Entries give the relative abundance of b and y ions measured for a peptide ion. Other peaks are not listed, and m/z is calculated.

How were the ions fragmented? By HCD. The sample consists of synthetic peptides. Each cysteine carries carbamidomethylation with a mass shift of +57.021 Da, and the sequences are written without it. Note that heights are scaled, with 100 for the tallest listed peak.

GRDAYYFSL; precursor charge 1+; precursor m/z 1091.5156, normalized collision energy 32
    214.130=39 (b2)
    329.157=100 (b3)
    400.194=17 (b4)
    563.257=22 (b5)
    873.389=44 (b7)
    960.421=61 (b8)

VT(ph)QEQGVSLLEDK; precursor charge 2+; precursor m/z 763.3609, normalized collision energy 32
    147.113=16 (y1)
    262.140=37 (y2)
    281.090=3 (b2)
    391.182=27 (y3)
    504.266=33 (y4)
    538.191=2 (b4)
    617.350=18 (y5)
    623.320=3 (y11++)
    704.383=80 (y6)
    803.451=17 (y7)
    860.472=100 (y8)
    988.531=53 (y9)
    1117.573=53 (y10)
    1245.632=11 (y11)

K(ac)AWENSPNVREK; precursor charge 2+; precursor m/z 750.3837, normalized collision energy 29
    147.113=6 (y1)
    242.150=100 (b2)
    428.229=55 (b3)
    432.257=28 (y3)
    531.325=4 (y4)
    536.773=4 (y9++)
    557.272=23 (b4)
    629.812=64 (y10++)
    645.368=5 (y5)
    665.331=8 (y11++)
    671.315=5 (b5)
    677.331=4 (b11++)
    742.421=88 (y6)
    758.347=8 (b6)
    829.453=46 (y7)
    943.496=72 (y8)
    1072.538=74 (y9)
    1258.617=78 (y10)
    1329.655=15 (y11)

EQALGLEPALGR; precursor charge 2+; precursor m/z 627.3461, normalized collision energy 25
    232.140=9 (y2)
    258.108=19 (b2)
    329.146=27 (b3)
    345.224=2 (y3)
    416.262=1 (y4)
    442.230=8 (b4)
    463.277=5 (y9++)
    498.795=2 (y10++)
    499.251=4 (b5)
    513.314=60 (y5)
    562.825=1 (y11++)
    612.335=5 (b6)
    642.357=41 (y6)
    741.378=5 (b7)
    755.441=20 (y7)
    812.462=100 (y8)
    925.547=27 (y9)
    996.584=31 (y10)

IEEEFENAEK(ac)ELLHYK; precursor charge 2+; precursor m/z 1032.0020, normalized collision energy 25
    147.113=6 (y1)
    243.134=35 (b2)
    310.176=42 (y2)
    372.177=26 (b3)
    447.235=91 (y3)
    501.219=29 (b4)
    560.319=46 (y4)
    631.283=7 (b10++)
    648.288=9 (b5)
    673.403=41 (y5)
    777.330=21 (b6)
    781.896=40 (y12++)
    802.446=36 (y6)
    846.417=43 (y13++)
    910.939=100 (y14++)
    962.410=12 (b8)
    972.551=39 (y7)
    975.460=48 (y15++)
    1101.594=66 (y8)
    1172.631=57 (y9)
    1261.558=8 (b10)
    1286.674=80 (y10)
    1390.601=7 (b11)
    1415.717=51 (y11)
    1503.685=10 (b12)
    1562.785=45 (y12)
    1616.769=9 (b13)
    1753.828=9 (b14)

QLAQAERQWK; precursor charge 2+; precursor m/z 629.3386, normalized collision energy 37
    147.113=22 (y1)
    242.150=23 (b2)
    313.187=24 (b3)
    333.192=10 (y2)
    409.219=3 (y6++)
    461.251=4 (y3)
    463.246=2 (b8++)
    473.249=6 (y7++)
    508.767=14 (y8++)
    556.286=20 (b9++)
    565.309=9 (y9++)
    617.352=22 (y4)
    746.394=17 (y5)
    797.426=7 (b7)
    817.432=54 (y6)
    925.485=6 (b8)
    945.490=35 (y7)
    1016.527=100 (y8)
    1111.564=5 (b9)
    1129.611=10 (y9)

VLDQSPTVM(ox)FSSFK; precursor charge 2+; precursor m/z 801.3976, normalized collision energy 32
    147.113=11 (y1)
    213.160=52 (b2)
    294.181=8 (y2)
    328.187=28 (b3)
    381.213=16 (y3)
    456.245=5 (b4)
    468.245=20 (y4)
    530.263=26 (y9++)
    543.277=12 (b5)
    573.779=4 (y10++)
    615.314=26 (y5)
    762.349=30 (y6)
    861.417=11 (y7)
    962.465=11 (y8)
    1059.518=100 (y9)
    1146.550=43 (y10)
    1274.609=5 (y11)
    1308.614=3 (b12)
    1389.635=20 (y12)
    1502.720=2 (y13)

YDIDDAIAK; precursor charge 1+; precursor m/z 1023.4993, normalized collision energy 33
    147.113=20 (y1)
    218.150=57 (y2)
    279.098=56 (b2)
    331.234=53 (y3)
    392.182=26 (b3)
    402.271=56 (y4)
    507.209=38 (b4)
    517.298=41 (y5)
    622.235=46 (b5)
    632.325=24 (y6)
    693.273=100 (b6)
    745.409=34 (y7)
    806.357=19 (b7)
    877.394=8 (b8)

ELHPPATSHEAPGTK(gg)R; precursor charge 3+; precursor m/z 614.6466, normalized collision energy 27
    175.119=1 (y1)
    336.693=6 (y5++)
    380.193=30 (b3)
    485.741=4 (b9++)
    505.262=2 (y8++)
    550.262=10 (b10++)
    585.781=16 (b11++)
    672.379=33 (y5)
    683.347=8 (y12++)
    731.873=100 (y13++)
    743.416=13 (y6)
    800.403=6 (y14++)
    833.415=2 (b8)
    872.458=7 (y7)
    970.474=1 (b9)

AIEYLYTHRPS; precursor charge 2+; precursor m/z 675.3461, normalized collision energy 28
    185.128=71 (b2)
    203.103=36 (y2)
    314.171=73 (b3)
    359.204=27 (y3)
    380.690=6 (y6++)
    437.233=10 (y7++)
    477.234=49 (b4)
    496.263=34 (y4)
    518.764=49 (y8++)
    574.298=53 (b9++)
    583.285=77 (y9++)
    590.318=17 (b5)
    597.310=60 (y5)
    622.825=2 (b10++)
    639.828=15 (y10++)
    753.382=5 (b6)
    760.374=100 (y6)
    854.429=2 (b7)
    873.458=46 (y7)
    991.488=3 (b8)
    1036.521=35 (y8)
    1147.589=15 (b9)
    1165.564=34 (y9)